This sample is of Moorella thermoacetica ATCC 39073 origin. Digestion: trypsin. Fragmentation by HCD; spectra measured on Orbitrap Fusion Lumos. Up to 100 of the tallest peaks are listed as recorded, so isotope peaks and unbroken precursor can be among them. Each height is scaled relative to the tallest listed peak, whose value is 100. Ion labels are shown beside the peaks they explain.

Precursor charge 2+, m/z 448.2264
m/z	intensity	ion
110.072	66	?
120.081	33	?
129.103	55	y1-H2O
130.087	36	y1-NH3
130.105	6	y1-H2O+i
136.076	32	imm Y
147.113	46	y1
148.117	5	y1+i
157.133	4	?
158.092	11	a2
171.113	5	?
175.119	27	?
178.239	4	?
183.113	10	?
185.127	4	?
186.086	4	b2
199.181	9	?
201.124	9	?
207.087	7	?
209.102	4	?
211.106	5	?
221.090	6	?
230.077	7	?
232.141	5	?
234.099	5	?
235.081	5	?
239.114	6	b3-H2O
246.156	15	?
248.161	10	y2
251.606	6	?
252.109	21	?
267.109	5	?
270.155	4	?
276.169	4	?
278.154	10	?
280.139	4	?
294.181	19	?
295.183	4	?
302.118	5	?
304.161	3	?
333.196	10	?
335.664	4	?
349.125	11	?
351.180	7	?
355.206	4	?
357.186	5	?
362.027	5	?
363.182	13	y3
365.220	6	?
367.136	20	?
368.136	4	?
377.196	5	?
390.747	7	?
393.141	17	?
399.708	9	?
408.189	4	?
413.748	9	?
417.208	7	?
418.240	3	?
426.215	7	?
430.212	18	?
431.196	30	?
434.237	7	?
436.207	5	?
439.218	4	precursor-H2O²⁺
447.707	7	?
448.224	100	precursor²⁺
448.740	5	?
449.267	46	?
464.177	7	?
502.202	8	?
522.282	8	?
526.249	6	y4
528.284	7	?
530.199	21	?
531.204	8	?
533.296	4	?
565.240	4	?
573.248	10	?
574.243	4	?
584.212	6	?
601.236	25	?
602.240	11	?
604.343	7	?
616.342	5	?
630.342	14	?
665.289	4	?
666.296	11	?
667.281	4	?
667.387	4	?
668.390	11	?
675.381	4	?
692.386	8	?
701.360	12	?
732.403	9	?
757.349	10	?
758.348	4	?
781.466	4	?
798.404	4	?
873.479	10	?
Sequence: NAAIYDTK
ID confidence: high
Molecular formula: C39H62N10O14
Intensity explained: 29%
Bond coverage: 5 of 7
Further peaks fit a co-eluting peptide: HNDYAFK (2+), giving b2 = 252.109, y2 = 294.181, y3 = 365.220, b3 = 367.136, b4 = 530.199, b5 = 601.236, y6 = 757.349